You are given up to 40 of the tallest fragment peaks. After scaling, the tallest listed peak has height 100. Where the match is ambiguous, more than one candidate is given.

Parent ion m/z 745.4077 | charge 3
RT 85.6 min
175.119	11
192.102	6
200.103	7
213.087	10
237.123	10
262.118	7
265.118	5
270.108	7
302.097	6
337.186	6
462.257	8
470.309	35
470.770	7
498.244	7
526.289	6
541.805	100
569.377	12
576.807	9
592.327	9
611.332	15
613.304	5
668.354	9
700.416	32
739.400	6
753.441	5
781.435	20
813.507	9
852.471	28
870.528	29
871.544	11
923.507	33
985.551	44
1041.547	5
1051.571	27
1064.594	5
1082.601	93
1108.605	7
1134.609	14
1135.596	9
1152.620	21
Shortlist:
1) FGGVHLGIAAQTPN(deam)GLMVPVVR (0.99)
Modified residues: deamidation on N14 | Chemical formula: C101H164N28O27S | Monoisotopic mass: 2233.2041 Da | Explained intensity: 90% | Cleavages seen: 16 of 21 | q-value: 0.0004 | Protein: Dihydrolipoamide acetyltransferase component of pyruvate dehydrogenase complex (Pden_4759, A1BBC6) | Protein positions: 288-309 | Protein's organism: Paracoccus denitrificans | Neutral mass: 2233.201 Da
Peaks accounted for: 175.119 y1, 200.103 internal AQ, 213.087 internal PN(deam), 262.118 b3, 270.108 internal PN(deam)G, 462.257 b10 2+, 470.309 y4, 498.244 b5, 526.289 b11 2+, 541.805 y10 2+, 569.377 y5, 576.807 b12 2+, 592.327 y11 2+, 611.332 b6, 613.304 internal PN(deam)GLMV, 668.354 b7, 700.416 y6, 739.400 parent-H2O 3+, 753.441 a8, 781.435 b8, 813.507 y7, 852.471 b9, 870.528 y8, 923.507 b10, 985.551 y9, 1051.571 b11, 1082.601 y10, 1134.609 b12-H2O, 1135.596 b12-NH3, 1152.620 b12

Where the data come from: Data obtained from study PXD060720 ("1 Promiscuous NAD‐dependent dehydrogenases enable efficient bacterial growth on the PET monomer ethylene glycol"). Derived from Paracoccus denitrificans SD1. Conditions of this sample: material: cells. The peptides result from digestion with trypsin. Tandem mass spectra were obtained on Orbitrap Exploris 480 by means of HCD fragmentation.